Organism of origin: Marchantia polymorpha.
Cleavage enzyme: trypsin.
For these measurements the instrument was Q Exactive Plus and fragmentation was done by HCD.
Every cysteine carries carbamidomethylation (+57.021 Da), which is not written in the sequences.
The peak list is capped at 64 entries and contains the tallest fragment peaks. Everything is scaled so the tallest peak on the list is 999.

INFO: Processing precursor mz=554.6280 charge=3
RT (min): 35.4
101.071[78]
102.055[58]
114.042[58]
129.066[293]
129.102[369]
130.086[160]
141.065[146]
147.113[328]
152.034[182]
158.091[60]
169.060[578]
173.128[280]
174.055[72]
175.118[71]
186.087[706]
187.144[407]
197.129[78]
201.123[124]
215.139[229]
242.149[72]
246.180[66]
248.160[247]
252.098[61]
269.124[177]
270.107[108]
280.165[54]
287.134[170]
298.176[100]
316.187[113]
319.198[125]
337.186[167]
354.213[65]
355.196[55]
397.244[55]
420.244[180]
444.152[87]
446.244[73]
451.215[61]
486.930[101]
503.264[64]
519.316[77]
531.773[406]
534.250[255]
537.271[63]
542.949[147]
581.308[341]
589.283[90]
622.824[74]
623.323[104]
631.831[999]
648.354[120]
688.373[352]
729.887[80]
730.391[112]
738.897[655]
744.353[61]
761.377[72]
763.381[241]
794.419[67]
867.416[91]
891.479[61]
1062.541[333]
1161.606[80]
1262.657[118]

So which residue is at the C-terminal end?
Lysine, i.e. K.

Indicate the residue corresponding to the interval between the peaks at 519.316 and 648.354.
They sit 129.038 apart, and that matches glutamate (E) (residue mass 129.043).

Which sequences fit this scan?
GQTITVGNKDEVTATK, confident

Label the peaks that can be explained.
147.113: y1, 248.160: y2, 319.198: y3, 420.244: y4, 519.316: y5, 648.354: y6, 763.381: y7, 891.479: y8, 446.244: y8^2, 503.264: y9^2, 1062.541: y10, 531.773: y10^2, 1161.606: y11, 581.308: y11^2, 1262.657: y12, 631.831: y12^2, 688.373: y13^2, 738.897: y14^2, 186.087: b2, 287.134: b3, 129.102: y1-H2O, 130.086: y1-NH3, 622.824: y12-H2O^2, 623.323: y12-NH3^2, 729.887: y14-H2O^2, 794.419: y15-NH3^2, 169.060: b2-NH3, 269.124: b3-H2O, 270.107: b3-NH3, 158.091: a2, 173.128: internal-TV-CO, 187.144: internal-TI-CO, 197.129: internal-TI-H2O, 201.123: internal-TV, 215.139: internal-TI, 298.176: internal-TIT-H2O, 316.187: internal-TIT, 101.071: imm Q, 102.055: imm E, 730.391: y14-H2O^2 isotope